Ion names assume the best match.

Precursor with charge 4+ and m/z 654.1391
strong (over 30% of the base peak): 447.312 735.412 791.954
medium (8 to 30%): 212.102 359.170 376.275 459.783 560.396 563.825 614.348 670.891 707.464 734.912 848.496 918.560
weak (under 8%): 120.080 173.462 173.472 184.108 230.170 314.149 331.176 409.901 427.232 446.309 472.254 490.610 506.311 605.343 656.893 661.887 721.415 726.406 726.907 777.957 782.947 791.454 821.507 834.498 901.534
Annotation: 120.080: imm F | 184.108: PN-CO internal | 212.102: PN internal | 230.170: whole tag | 359.170: PNF internal | 376.275: y(1) | 409.901: b(7)^3 | 447.312: y(2) | 459.783: y(6)^2 | 472.254: LPNF internal | 490.610: b(9)^3 | 506.311: b(5)^2 | 560.396: y(3) | 563.825: b(6)^2 | 605.343: b(7)-H2O^2 | 614.348: b(7)^2 | 661.887: b(8)-H2O^2 | 670.891: b(8)^2 | 707.464: y(4) | 726.406: b(9)-H2O^2 | 726.907: b(9)-H2O^2+i | 735.412: b(9)^2 | 782.947: b(10)-H2O^2 | 791.954: b(10)^2 | 821.507: y(5) | 848.496: b(11)^2 | 901.534: y(6)-NH3 | 918.560: y(6)
Sequences that fit:
1. [+229.1629]-K[+229.1629]MHGVDTLEILPNFLAK[+229.1629] (99%)
Chemical formula: C112[13C]12H204N25[15N]3O30S | Intensity explained: 89% | Backbone bonds with an ion: 12 of 16 | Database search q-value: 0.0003 | Organism: Chaetomium thermophilum | Neutral mass: 2612.527 Da

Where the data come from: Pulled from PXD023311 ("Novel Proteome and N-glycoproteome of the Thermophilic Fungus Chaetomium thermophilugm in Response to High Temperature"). The biological source of the sample is Thermochaetoides thermophila. Sample details: strain: CGMCC 3.17990; material: mycelium; medium: CCM medium; time: 3 days growth; temperature: 30, 50 and 55 °C mixed in one TMT set; fraction: 4. The digesting enzyme was trypsin. Fragment spectra were generated by HCD and measured on Q Exactive Plus.